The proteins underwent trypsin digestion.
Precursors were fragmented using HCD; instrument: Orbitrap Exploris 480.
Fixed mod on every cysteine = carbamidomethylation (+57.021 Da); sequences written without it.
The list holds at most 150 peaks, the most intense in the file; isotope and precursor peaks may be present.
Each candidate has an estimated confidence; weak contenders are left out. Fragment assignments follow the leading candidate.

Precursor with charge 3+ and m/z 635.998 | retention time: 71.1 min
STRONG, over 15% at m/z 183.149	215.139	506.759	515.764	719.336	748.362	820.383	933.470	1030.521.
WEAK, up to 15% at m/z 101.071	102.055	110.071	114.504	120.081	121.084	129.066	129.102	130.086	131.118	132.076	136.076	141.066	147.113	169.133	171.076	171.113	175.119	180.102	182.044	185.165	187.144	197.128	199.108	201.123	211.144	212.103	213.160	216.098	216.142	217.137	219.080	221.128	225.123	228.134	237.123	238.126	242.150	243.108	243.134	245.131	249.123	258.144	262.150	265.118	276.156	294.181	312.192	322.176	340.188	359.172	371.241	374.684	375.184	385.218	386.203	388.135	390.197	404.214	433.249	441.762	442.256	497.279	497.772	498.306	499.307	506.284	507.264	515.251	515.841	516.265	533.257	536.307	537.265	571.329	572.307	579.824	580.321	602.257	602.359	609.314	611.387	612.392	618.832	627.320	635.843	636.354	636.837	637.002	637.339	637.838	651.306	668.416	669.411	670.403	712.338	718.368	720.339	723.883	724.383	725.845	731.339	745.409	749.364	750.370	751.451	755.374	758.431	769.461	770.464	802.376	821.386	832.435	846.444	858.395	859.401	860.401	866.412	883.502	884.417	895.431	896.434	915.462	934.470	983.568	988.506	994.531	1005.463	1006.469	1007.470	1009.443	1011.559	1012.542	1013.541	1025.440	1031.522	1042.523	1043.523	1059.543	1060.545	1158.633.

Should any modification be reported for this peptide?
None.

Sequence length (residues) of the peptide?
Length: 16 residues.

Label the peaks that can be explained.
147.113 y1, 276.156 y2, 390.197 y3, 537.265 y4, 651.306 y5, 748.362 y6, 374.684 y6++, 895.431 y7, 385.218 b3, 498.306 b4, 611.387 b5, 668.416 b6, 769.461 b7, 883.502 b8, 442.256 b8++, 1011.559 b9, 506.284 b9++, 1158.633 b10, 579.824 b10++, 129.102 y1-H2O, 130.086 y1-NH3, 258.144 y2-H2O, 731.339 y6-NH3, 1005.463 y8-H2O, 1006.469 y8-NH3, 751.451 b7-H2O, 433.249 b8-H2O++, 994.531 b9-NH3, 497.279 b9-H2O++, 497.772 b9-NH3++, 983.568 a9, 101.071 immonium Q, 102.055 immonium E, 120.081 immonium F, 121.084 immonium F iso1, 375.184 y6++ iso1, 499.307 b4 iso1, 580.321 b10++ iso1, 612.392 b5 iso1, 749.364 y6 iso1, 750.370 y6 iso2, 770.464 b7 iso1, 896.434 y7 iso1, 1007.470 y8-NH3 iso1

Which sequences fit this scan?
* REVLLGTNQFPNFNEK: very strong
Another precursor seems to contribute: ELPLTWEQEK (2+, m/z 636.83): 243.134 b2, 340.188 b3, 404.214 y3, 533.257 y4, 719.336 y5, 820.383 y6, 933.470 y7, 1030.521 y8